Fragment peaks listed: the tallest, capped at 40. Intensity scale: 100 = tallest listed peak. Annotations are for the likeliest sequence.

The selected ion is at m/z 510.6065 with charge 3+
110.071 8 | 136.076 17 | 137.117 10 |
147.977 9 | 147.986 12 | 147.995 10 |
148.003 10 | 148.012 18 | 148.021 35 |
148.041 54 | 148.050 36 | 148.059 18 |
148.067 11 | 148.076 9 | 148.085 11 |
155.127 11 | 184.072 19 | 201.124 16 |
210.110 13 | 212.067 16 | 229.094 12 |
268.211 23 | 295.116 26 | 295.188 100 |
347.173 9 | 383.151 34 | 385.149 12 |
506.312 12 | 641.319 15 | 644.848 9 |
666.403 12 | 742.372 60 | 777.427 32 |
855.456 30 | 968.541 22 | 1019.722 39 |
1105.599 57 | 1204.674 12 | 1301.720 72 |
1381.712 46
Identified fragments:
155.127 → y1 +K[Label:13C(6)15N(2)]
268.211 → y2 +L
641.319 → y5 +EED
742.372 → y6 +T
855.456 → y7 +I
968.541 → y8 +L
1105.599 → y9 +H
1204.674 → y10 +V
1301.720 → y11 +P
229.094 → b2 +NN
137.117 → y1-H2O
212.067 → b2-NH3
110.071 → Imm-H
Suggested sequence: NNPVHLITEEDLK[Label:13C(6)15N(2)]
Estimated confidence: very high, 99%
Modifications: a heavy SILAC label on K13
Chemical formula: C60[13C]6H108N16[15N]2O23
Calculated monoisotopic mass: 1528.7977 Da
Precursor mass error: -0.0 ppm
Intensity explained: 36%
Backbone bonds with an ion: 9 of 12
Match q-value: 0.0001
From protein: E3 UFM1-protein ligase 1 (UFL1, O94874)
Residues: 390-402
Neutral mass: 1528.798 Da
Order not shown by the fragments: E9-D11

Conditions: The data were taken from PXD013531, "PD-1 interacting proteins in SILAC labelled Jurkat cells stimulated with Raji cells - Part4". The sample originates from Homo sapiens. The study identifies proteins that interact with PD-1 in Jurkat T cells expressing Twin-Strep-tagged PD-1 after contact with SILAC heavy-labelled Raji B cells, expressing or lacking PD-L1, that present the superantigen SEE. Cells were analysed before stimulation and after 2 min of stimulation, in three independent replicates. Conditions of this sample: strain: Jurkat T cells with heavy-labelled Raji B cells; material: PD-1-OST affinity-purified complexes from cell lysate; extract: Strep-Tactin affinity purification. Protease for the digest: trypsin. The mass spectrometer was Orbitrap Fusion Lumos. Charge deconvolution was applied to those fragments whose charge was readable.